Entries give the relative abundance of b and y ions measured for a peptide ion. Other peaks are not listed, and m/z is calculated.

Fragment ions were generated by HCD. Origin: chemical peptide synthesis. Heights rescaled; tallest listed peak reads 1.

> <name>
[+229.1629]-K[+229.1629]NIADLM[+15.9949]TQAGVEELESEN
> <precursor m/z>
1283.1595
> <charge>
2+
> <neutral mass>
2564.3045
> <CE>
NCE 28
133.0608 0.020 "y1"
262.1034 0.020 "y2"
349.1354 0.040 "y3"
478.1780 0.060 "y4"
587.4281 0.130 "b1"
591.2620 0.080 "y5"
701.4710 0.060 "b2"
720.3046 0.050 "y6"
745.4261 0.100 "b9++"
780.9446 0.210 "b10++"
809.4554 0.220 "b11++"
814.5551 0.140 "b3"
849.3472 0.110 "y7"
858.9896 0.440 "b12++"
885.5922 0.180 "b4"
923.5109 0.390 "b13++"
948.4156 0.020 "y8"
988.0322 0.740 "b14++"
1000.6191 0.630 "b5"
1005.4371 0.070 "y9"
1044.5742 0.570 "b15++"
1076.4742 0.080 "y10"
1109.0955 1.000 "b16++"
1113.7032 0.150 "b6"
1152.6115 0.290 "b17++"
1204.5328 0.040 "y11"
1217.1328 0.590 "b18++"
1260.7386 0.150 "b7"
1305.5804 0.030 "y12"
1361.7863 0.090 "b8"
1489.8448 0.100 "b9"
1560.8820 0.100 "b10"
1617.9034 0.030 "b11"
1716.9719 0.050 "b12"
END

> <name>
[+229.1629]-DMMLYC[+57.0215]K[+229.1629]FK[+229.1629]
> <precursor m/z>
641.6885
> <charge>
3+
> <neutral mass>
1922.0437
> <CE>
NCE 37
345.1971 0.800 "b1"
376.2757 1.000 "y1"
440.8047 0.120 "y3++"
476.2376 0.480 "b2"
520.8200 0.210 "y4++"
523.3442 0.420 "y2"
602.3516 0.360 "y5++"
607.2781 0.760 "b3"
658.8937 0.260 "y6++"
700.8607 0.230 "b7++"
720.3622 0.680 "b4"
724.4139 0.260 "y7++"
774.3949 0.150 "b8++"
789.9341 0.560 "y8++"
880.6021 0.090 "y3"
1040.6327 0.200 "y4"
1043.4562 0.100 "b6"
1203.6960 0.180 "y5"
1316.7800 0.060 "y6"
END

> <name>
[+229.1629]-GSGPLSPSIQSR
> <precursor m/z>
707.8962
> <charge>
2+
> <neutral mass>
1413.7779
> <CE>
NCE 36
175.1190 0.340 "y1"
262.1510 0.100 "y2"
287.1917 0.250 "b1"
374.2237 0.290 "b2"
390.2096 0.070 "y3"
431.2452 0.340 "b3"
503.2936 0.060 "y4"
528.2979 0.050 "b4"
590.3256 0.020 "y5"
641.3820 0.470 "b5"
687.3784 0.480 "y6"
728.4140 1.000 "b6"
774.4105 0.270 "y7"
887.4945 0.060 "y8"
912.4988 0.360 "b8"
984.5472 0.270 "y9"
1025.5829 0.250 "b9"
1041.5687 0.320 "y10"
1128.6007 0.240 "y11"
1153.6415 0.160 "b10"
1240.6735 0.170 "b11"
END

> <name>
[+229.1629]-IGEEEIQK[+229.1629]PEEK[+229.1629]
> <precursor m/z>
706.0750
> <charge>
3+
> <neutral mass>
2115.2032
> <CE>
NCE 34
343.2543 0.500 "b1"
376.2757 0.333 "y1"
505.3183 0.167 "y2"
529.3184 0.167 "b3"
544.8394 0.167 "y5++"
608.8687 0.167 "y6++"
665.4108 0.333 "y7++"
693.4056 1.000 "b8++"
731.4137 1.000 "y4"
787.4035 0.167 "b5"
887.4854 0.333 "y11++"
END

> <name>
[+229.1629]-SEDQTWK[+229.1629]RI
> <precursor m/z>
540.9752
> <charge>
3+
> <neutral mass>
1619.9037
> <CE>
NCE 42
132.1019 0.010 "y1"
288.2030 0.060 "y2"
317.2022 0.110 "b1"
416.2737 0.040 "y4++"
446.2448 0.220 "b2"
466.7976 0.030 "y5++"
530.8269 0.520 "y6++"
561.2718 1.000 "b3"
588.3403 0.060 "y7++"
652.8616 0.060 "y8++"
667.3613 0.160 "b7++"
689.3303 0.220 "b4"
790.3781 0.140 "b5"
976.4573 0.020 "b6"
END

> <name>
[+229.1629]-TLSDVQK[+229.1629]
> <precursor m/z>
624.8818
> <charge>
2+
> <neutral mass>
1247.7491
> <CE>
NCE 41
331.2179 0.410 "b1"
376.2757 0.380 "y1"
444.3019 0.190 "b2"
504.3343 0.280 "y2"
531.3340 0.120 "b3"
603.4027 0.500 "y3"
646.3609 1.000 "b4"
718.4297 0.140 "y4"
745.4293 0.260 "b5"
805.4617 0.310 "y5"
873.4879 0.150 "b6"
918.5458 0.190 "y6"
END

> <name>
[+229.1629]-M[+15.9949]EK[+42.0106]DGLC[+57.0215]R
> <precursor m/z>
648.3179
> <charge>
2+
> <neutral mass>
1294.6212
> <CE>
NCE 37
175.1190 0.290 "y1"
335.1496 0.040 "y2"
377.2056 0.030 "b1"
396.1940 0.010 "b4++"
424.7047 0.010 "b5++"
448.2337 0.020 "y3"
505.2551 1.000 "y4"
506.2482 0.230 "b2"
620.2820 0.060 "y5"
676.3538 0.020 "b3"
790.3876 0.100 "y6"
791.3807 0.100 "b4"
848.4022 0.050 "b5"
919.4302 0.080 "y7"
961.4862 0.040 "b6"
1121.5168 0.020 "b7"
END

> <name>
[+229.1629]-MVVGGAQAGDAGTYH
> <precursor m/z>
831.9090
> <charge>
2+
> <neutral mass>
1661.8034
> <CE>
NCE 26
156.0768 1.000 "y1"
319.1401 0.490 "y2"
361.2107 0.180 "b1"
420.1878 0.120 "y3"
460.2791 0.310 "b2"
477.2092 0.190 "y4"
548.2463 0.520 "y5"
559.3475 0.330 "b3"
616.3690 0.080 "b4"
663.2733 0.040 "y6"
673.3904 0.080 "b5"
720.2947 0.140 "y7"
744.4276 0.180 "b6"
791.3318 0.110 "y8"
872.4861 0.270 "b7"
919.3904 0.030 "y9"
943.5233 0.180 "b8"
990.4276 0.020 "y10"
1000.5447 0.070 "b9"
1047.4490 0.040 "y11"
1104.4705 0.150 "y12"
1115.5717 0.520 "b10"
1186.6088 0.170 "b11"
1203.5389 0.110 "y13"
1243.6302 0.140 "b12"
1302.6073 0.060 "y14"
1344.6779 0.250 "b13"
1507.7412 0.300 "b14"
END